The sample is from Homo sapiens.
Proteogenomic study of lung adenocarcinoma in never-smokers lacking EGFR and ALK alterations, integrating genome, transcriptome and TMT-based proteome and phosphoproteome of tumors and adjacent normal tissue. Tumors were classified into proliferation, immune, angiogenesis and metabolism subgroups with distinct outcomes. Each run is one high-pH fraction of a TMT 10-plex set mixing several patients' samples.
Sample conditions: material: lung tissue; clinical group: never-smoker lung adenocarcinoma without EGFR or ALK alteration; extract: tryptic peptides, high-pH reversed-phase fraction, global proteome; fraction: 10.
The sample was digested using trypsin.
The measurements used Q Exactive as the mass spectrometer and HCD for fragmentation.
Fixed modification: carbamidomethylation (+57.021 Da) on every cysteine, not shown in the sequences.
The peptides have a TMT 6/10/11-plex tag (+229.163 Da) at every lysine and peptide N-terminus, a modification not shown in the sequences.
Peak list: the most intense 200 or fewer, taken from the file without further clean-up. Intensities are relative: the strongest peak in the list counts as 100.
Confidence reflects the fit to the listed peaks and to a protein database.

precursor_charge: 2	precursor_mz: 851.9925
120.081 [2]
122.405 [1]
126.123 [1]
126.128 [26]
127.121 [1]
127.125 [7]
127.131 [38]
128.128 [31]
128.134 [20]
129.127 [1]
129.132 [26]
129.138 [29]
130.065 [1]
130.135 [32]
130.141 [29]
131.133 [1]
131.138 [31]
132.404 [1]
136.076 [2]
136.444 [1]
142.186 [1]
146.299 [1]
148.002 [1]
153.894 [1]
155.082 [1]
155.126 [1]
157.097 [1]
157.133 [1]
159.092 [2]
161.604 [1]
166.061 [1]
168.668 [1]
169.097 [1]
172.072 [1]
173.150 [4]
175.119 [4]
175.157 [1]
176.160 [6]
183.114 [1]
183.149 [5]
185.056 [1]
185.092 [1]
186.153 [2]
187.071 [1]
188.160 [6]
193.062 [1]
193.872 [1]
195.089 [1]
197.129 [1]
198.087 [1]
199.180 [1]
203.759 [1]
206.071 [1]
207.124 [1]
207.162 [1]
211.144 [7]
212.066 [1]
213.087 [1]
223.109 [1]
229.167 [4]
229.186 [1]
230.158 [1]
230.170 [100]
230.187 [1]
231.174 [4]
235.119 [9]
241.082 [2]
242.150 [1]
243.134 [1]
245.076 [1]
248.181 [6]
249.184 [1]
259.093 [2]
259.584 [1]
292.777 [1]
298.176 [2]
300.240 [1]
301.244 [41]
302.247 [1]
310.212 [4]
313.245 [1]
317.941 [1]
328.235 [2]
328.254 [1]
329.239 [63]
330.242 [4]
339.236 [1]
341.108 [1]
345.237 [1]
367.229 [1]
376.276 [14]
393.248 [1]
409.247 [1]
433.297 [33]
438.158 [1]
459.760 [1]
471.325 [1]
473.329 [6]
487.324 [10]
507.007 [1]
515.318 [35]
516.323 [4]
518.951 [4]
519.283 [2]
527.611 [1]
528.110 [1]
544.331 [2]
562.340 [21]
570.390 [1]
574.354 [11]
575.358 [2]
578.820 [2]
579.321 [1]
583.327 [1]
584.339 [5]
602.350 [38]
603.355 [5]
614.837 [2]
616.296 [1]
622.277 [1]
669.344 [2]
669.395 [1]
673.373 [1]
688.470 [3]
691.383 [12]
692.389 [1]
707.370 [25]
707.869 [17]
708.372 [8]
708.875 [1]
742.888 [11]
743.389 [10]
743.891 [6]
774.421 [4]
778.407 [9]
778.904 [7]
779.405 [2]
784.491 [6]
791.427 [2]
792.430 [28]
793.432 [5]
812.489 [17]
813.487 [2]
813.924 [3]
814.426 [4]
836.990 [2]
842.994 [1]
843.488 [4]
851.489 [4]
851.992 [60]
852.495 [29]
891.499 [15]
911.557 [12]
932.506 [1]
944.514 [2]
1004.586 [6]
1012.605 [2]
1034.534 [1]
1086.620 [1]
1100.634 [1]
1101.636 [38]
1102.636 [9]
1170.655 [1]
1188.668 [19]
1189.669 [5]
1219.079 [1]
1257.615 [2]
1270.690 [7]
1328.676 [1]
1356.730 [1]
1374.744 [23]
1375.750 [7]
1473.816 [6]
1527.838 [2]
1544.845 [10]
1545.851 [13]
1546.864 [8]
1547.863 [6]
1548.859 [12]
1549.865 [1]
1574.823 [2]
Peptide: VWSPLVTEEGK - confident
Calculated mass: 1701.9707 Da; Error: -0.2 ppm; Backbone bonds with an ion: 10 of 10; Neutral mass: 1701.970 Da; Order not shown by the fragments: none
Peak identities:
ion	m/z
y1	376.276
y2	433.297
y3	562.340
y4	691.383
y5	792.430
y6	891.499
y7	1004.586
y8	1101.636
y9	1188.668
y10	1374.744
b1	329.239
b2	515.318
b3	602.350
b5	812.489
b6	911.557
b7	1012.605
b9	1270.690
y3-18	544.331
y4-18	673.373
y5-18	774.421
y9-18	1170.655
y10-18	1356.730
b3-18	584.339
a1	301.244
a2	487.324
a3	574.354
a5	784.491
precursor-18^2	842.994
precursor^2	851.992
internal SP-28	157.097
internal PL-28	183.149
internal SP	185.092
internal EG	187.071
internal PL	211.144
internal EE-18	241.082
internal EE	259.093
internal SPL	298.176
internal PLV	310.212
internal PLVTEE	669.344
imm. W	159.092
tag ion	230.170
tag reporter	126.123
tag reporter	126.128
tag reporter	127.121
tag reporter	127.125
tag reporter	127.131
tag reporter	128.128
tag reporter	128.134
tag reporter	129.127
tag reporter	129.132
tag reporter	129.138
tag reporter	130.135
tag reporter	130.141
tag reporter	131.133
tag reporter	131.138
tag ion isotope	231.174
a1 isotope	302.247
b1 isotope	330.242
b2 isotope	516.323
a3 isotope	575.358
b3 isotope	603.355
y4 isotope	692.389
y5 isotope	793.432
b5 isotope	813.487
precursor^2 isotope	852.495
y8 isotope	1102.636
y9 isotope	1189.669
y10 isotope	1375.750